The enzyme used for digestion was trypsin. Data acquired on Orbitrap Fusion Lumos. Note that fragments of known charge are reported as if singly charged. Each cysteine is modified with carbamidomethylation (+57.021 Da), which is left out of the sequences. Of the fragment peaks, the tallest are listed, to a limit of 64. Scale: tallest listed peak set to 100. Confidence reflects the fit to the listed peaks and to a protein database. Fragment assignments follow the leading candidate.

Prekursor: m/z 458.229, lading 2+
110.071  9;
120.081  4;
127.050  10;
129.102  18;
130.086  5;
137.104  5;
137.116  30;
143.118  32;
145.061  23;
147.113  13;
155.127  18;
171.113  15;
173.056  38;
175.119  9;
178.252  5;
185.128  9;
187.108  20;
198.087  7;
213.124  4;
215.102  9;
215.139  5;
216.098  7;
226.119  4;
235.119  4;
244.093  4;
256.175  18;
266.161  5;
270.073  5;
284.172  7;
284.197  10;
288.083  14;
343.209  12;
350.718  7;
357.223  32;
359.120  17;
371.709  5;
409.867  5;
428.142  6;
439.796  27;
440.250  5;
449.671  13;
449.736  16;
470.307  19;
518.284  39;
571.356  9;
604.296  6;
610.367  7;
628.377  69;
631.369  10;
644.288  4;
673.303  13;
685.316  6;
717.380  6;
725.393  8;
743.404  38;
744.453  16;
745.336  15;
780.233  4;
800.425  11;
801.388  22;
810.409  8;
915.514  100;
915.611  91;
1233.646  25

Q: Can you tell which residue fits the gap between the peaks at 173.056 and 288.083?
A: The gap is 115.027, which matches aspartate (D), residue mass 115.027.

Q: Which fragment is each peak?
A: {"137.116": "y1-H2O", "145.061": "a2", "155.127": "y1", "173.056": "b2", "256.175": "y2", "270.073": "b3-H2O", "288.083": "b3", "357.223": "y3", "428.142": "b5-H2O", "470.307": "y4", "571.356": "y5", "610.367": "y6-H2O", "628.377": "y6", "725.393": "y7-H2O", "743.404": "y7", "800.425": "y8"}

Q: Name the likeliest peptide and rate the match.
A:
#1 DGDGTITTK(+8) (0.99)